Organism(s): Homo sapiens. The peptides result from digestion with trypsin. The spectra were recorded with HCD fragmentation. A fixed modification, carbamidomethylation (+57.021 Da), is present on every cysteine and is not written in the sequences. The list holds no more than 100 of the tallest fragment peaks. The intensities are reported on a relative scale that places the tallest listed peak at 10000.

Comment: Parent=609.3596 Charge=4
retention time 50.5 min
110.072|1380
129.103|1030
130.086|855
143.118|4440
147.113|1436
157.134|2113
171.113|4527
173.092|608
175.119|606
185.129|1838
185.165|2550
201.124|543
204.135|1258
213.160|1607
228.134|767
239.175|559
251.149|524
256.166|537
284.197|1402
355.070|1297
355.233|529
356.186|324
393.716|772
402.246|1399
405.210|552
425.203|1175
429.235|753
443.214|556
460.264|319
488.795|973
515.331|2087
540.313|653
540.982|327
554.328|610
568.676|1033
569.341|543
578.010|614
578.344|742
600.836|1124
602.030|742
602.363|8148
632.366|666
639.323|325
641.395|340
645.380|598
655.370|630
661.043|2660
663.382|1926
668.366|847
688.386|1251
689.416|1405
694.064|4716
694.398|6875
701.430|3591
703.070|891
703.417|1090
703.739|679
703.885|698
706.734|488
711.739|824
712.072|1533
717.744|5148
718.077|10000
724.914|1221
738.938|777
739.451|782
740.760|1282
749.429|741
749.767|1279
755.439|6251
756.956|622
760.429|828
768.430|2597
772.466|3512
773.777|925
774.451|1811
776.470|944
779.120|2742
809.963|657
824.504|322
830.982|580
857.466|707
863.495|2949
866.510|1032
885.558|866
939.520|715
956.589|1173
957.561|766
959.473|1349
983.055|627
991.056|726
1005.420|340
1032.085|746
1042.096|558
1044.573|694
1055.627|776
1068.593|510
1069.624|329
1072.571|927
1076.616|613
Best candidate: VALAVSLNLRTFLRLQPHSNGK [90%]
Monoisotopic mass: 2433.3968 Da | Error: +5.1 ppm | Backbone bonds with an ion: 9 of 21 | Source protein: Mevalonate kinase (MVK, Q03426) | Position in protein: 27-48 | Precursor neutral mass: 2433.409 Da | Stretches of unproven order: S6-Q16, P17-H18, S19-N20
Peak labels: H immonium = 110.072, y1-H2O = 129.103, y1-NH3 = 130.086, a2 = 143.118, y1 = 147.113, b2 = 171.113, y2 = 204.135, ALA internal = 256.166, b3 = 284.197, b4 = 355.233, y4 = 405.210, y6 = 639.323, y17+++ = 661.043, y18+++ = 694.064, y18+++ iso1 = 694.398, y19+++ = 717.744, y19+++ iso1 = 718.077, y20+++ = 755.439, y13-H2O++ = 768.430, y21+++ = 779.120, y17++ = 991.056, y18-NH3++ = 1032.085